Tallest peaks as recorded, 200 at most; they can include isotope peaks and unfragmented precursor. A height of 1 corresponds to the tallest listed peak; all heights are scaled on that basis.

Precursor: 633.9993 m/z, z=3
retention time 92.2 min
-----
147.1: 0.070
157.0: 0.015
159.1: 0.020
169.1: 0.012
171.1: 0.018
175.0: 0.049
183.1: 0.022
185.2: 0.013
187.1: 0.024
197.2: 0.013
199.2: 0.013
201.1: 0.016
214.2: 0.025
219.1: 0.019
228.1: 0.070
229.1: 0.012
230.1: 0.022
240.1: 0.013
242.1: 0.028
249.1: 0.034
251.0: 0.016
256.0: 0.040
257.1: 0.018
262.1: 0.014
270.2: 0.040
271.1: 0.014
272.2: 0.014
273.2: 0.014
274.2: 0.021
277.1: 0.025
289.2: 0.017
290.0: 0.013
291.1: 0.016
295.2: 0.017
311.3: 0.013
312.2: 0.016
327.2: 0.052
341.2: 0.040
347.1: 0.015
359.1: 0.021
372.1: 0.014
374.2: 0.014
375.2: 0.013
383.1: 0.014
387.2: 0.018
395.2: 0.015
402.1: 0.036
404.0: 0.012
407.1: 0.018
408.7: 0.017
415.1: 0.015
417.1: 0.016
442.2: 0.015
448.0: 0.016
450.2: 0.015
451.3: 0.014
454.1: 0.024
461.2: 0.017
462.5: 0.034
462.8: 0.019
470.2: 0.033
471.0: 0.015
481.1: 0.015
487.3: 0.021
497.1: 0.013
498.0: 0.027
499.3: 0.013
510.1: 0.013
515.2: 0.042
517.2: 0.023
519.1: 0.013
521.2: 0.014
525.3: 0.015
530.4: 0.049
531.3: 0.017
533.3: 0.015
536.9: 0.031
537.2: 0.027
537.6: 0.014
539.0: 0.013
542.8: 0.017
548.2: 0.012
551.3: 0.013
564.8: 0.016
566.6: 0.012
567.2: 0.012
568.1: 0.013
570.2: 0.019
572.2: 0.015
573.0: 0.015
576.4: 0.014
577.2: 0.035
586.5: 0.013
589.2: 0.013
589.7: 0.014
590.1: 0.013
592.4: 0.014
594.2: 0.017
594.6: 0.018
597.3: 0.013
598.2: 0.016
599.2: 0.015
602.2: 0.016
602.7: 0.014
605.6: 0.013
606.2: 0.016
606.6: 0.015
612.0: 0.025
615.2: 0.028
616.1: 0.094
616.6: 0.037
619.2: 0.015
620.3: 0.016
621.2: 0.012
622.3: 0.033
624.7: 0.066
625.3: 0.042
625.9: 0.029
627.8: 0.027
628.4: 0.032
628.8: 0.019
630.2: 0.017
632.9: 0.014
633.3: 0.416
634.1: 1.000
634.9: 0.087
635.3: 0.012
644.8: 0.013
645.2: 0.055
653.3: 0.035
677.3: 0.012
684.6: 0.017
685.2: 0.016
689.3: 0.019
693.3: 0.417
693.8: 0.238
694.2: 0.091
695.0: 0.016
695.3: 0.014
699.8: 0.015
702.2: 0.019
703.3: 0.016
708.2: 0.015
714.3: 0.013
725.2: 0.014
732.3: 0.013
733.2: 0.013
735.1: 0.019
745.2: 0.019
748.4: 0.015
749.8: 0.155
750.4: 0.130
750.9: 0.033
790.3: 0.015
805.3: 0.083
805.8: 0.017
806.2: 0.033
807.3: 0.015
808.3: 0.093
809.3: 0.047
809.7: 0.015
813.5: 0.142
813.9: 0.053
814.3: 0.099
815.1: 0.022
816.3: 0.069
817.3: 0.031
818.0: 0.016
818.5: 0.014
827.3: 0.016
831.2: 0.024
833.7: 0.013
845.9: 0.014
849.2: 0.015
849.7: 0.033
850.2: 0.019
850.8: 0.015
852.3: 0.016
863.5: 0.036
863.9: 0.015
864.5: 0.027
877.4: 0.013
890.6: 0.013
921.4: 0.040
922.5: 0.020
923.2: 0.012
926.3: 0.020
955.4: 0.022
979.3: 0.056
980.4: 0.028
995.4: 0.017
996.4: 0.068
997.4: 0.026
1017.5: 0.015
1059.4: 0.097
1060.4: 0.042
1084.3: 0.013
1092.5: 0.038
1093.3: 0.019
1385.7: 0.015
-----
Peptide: SSVQLPTKPLNSAEWDK 0.99
Modifications: none; Elemental formula: C84H134N22O28; Theoretical neutral mass: 1898.9738 Da; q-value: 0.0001; Measured neutral mass: 1898.976 Da
What each peak is: 693.3 y(12)^2, 749.8 y(13)^2, 1059.4 y(9), 805.3 y(14)-H2O^2 or y(14)-NH3^2, 147.1 y(1), 645.2 y(11)^2, 813.9 y(14)^2, 530.4 y(9)^2, 175.0 b(2), 515.2 b(5), 1060.4 y(9) isotope, 256.0 b(3)-H2O, 402.1 b(4), 863.5 y(15)^2, 653.3 b(13)-H2O^2, 577.2 y(4), 274.2 b(3), 159.1 immonium W, 1385.7 y(12), 262.1 y(2)

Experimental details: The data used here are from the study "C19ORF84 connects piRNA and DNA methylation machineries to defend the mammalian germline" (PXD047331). organism=Mus musculus. Digested with trypsin. Data were collected with HCD fragmentation on Orbitrap Fusion Lumos. Fragments were measured at unit resolution, so match them within 0.5 m/z.